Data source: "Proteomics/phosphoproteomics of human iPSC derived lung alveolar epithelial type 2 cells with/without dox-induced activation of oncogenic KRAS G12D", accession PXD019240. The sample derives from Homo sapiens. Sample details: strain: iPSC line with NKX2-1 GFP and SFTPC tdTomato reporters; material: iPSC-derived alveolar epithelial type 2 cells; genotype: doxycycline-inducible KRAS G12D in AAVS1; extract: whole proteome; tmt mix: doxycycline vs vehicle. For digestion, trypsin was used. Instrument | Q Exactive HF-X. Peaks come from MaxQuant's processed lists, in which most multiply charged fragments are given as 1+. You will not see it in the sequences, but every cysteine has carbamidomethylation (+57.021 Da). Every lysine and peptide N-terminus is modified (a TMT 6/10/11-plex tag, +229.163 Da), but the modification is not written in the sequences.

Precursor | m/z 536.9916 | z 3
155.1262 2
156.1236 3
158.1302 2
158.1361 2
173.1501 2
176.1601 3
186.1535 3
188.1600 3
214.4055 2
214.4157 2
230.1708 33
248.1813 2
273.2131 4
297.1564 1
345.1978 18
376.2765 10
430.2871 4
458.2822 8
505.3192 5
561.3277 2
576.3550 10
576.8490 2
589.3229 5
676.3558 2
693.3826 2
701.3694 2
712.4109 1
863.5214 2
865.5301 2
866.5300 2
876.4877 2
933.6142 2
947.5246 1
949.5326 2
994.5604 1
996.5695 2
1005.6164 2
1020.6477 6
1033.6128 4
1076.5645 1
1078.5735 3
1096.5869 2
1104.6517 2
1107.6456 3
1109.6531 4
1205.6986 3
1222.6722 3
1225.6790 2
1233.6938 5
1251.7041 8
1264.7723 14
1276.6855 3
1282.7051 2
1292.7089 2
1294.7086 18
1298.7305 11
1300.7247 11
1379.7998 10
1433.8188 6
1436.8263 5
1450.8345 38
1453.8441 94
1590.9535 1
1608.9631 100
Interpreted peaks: 376.28 (y_1), 505.32 (y_2), 576.36 (y_3), 933.61 (y_4), 1020.65 (y_5), 1264.77 (y_7), 345.20 (b_1), 458.28 (b_2), 589.32 (b_3), 676.36 (b_4), 1033.61 (b_5), 1104.65 (b_6), 1233.69 (b_7), 430.29 (a_2), 561.33 (a_3), 1005.62 (a_5), 1205.70 (a_7), 1608.96 (precursor), 230.17 (cleaved tag)
Proposed sequence: DLMSKAEK
Est. probability: 0.99
Chemical formula: C62[13C]12H128N13[15N]3O20S
Calculated monoisotopic mass: 1607.9525 Da
Precursor mass error: +0.3 ppm
Matched intensity: 46%
Cleavages seen: 7 of 7
Protein match: Phosphoglycerate kinase 1 (PGK1, P00558)
Position in protein: 268-275
Precursor neutral mass: 1607.953 Da